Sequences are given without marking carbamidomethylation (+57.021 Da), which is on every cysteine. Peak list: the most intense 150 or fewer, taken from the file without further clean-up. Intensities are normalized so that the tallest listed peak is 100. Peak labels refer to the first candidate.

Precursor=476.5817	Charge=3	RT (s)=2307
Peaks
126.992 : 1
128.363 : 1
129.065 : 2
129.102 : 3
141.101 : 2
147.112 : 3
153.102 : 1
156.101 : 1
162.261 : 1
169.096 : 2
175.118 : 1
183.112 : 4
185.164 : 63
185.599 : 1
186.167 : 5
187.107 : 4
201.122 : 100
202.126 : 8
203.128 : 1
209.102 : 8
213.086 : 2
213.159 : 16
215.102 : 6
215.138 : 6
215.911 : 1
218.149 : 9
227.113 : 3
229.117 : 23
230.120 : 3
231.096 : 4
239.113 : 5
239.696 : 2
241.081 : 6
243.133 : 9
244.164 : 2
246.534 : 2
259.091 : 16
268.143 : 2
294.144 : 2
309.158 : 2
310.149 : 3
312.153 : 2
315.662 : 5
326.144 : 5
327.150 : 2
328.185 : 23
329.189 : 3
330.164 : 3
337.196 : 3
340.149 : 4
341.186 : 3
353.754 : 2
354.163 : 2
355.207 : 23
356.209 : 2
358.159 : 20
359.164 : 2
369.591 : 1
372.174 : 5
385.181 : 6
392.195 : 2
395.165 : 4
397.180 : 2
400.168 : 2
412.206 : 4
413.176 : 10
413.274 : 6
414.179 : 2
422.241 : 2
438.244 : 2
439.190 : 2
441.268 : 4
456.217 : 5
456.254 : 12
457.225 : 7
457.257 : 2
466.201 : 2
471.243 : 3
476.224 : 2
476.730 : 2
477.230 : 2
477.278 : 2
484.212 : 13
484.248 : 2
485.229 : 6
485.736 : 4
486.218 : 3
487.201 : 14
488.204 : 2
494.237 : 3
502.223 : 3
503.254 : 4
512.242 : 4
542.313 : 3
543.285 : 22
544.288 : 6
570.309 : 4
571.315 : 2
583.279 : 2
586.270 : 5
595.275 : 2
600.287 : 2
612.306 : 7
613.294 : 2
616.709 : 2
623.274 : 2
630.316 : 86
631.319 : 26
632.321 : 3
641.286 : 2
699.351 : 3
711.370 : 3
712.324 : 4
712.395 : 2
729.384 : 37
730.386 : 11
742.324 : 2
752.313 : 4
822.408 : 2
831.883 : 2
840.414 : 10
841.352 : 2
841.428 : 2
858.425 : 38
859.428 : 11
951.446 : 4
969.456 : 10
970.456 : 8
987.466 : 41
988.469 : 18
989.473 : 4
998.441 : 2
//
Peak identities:
147.112	y1
218.149	y2
355.207	y3
456.254	y4
543.285	y5
630.316	y6
315.662	y6++
729.384	y7
858.425	y8
987.466	y9
494.237	y9++
213.159	b2
328.185	b3
441.268	b4
570.309	b5
699.351	b6
129.102	y1-H2O
201.122	y2-NH3
337.196	y3-H2O
438.244	y4-H2O
612.306	y6-H2O
613.294	y6-NH3
711.370	y7-H2O
840.414	y8-H2O
969.456	y9-H2O
485.229	y9-H2O++
185.164	a2
413.274	a4
542.313	a5
169.096	internal-VS-H2O
187.107	internal-VS
209.102	internal-HA
215.102	internal-VD
215.138	internal-IE-CO
229.117	internal-DI
231.096	internal-EQ(+0.98)-CO
239.113	internal-TH
241.081	internal-EQ(+0.98)-H2O
243.133	internal-IE
259.091	internal-EQ(+0.98)
310.149	internal-THA
326.144	internal-STH
340.149	internal-DIE-H2O
354.163	internal-IEQ(+0.98)-H2O
358.159	internal-DIE
372.174	internal-IEQ(+0.98)
397.180	internal-STHA
413.176	internal-SSTH
457.225	internal-VDIE
471.243	internal-IEQ(+0.98)V
487.201	internal-DIEQ(+0.98)
186.167	a2 isotope
202.126	y2-NH3 isotope
203.128	y2-NH3 2nd isotope
230.120	internal-DI isotope
327.150	internal-STH isotope
329.189	b3 isotope
356.209	y3 isotope
359.164	internal-DIE isotope
414.179	internal-SSTH isotope
457.257	y4 isotope
488.204	internal-DIEQ(+0.98) isotope
544.288	y5 isotope
571.315	b5 isotope
631.319	y6 isotope
632.321	y6 2nd isotope
730.386	y7 isotope
859.428	y8 isotope
970.456	y9-H2O isotope
988.469	y9 isotope
989.473	y9 2nd isotope
Putative IDs:
- LVDIEQ(+0.98)VSSTHAK, 99%
PTMs: deamidation on Q6
Formula: C61H102N16O23
Monoisotopic mass: 1426.7304 Da
Explained intensity: 84%
Cleavages seen: 11 of 12

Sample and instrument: Proteins were subjected to digestion with trypsin. Fragment spectra were generated by HCD and measured on Orbitrap Fusion Lumos.